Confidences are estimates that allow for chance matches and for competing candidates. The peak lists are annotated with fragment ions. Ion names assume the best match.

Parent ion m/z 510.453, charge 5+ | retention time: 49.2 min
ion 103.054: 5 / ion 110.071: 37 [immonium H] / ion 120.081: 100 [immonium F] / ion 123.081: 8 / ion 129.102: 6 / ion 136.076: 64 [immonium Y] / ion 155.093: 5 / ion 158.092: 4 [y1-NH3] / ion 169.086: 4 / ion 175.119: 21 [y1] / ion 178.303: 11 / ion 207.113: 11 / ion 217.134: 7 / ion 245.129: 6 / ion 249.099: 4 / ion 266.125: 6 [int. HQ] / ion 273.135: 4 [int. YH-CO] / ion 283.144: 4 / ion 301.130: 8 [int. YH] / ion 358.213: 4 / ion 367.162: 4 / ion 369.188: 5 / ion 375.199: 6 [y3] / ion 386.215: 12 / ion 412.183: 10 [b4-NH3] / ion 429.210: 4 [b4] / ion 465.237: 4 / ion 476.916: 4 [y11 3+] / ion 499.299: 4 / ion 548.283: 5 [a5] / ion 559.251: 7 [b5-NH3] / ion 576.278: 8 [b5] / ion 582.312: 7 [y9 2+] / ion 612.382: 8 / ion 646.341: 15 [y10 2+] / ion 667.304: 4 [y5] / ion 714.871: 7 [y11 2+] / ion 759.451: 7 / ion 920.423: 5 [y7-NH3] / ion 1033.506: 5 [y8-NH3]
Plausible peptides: {"KGENFFYAYHQLLNRYEAER": 0.90}
Modified residues: none
Calculated monoisotopic mass: 2547.2295 Da
Share of listed intensity explained: 74%
Cleavages seen: 8 of 19
Measured neutral mass: 2547.229 Da
Order taken from the database: K1-N4, F6-Y9, L12-R15, Y16-E17, A18-E19
Probable co-eluting peptide: YPFLLPGGR [z=2] - y4 (386.215), y5 (499.299), y6 (612.382), y7 (759.451)

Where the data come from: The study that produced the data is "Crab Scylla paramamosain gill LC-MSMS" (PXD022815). Taxon: Scylla paramamosain. The protease here was trypsin. Spectra from Orbitrap Fusion Lumos, fragmentation method HCD.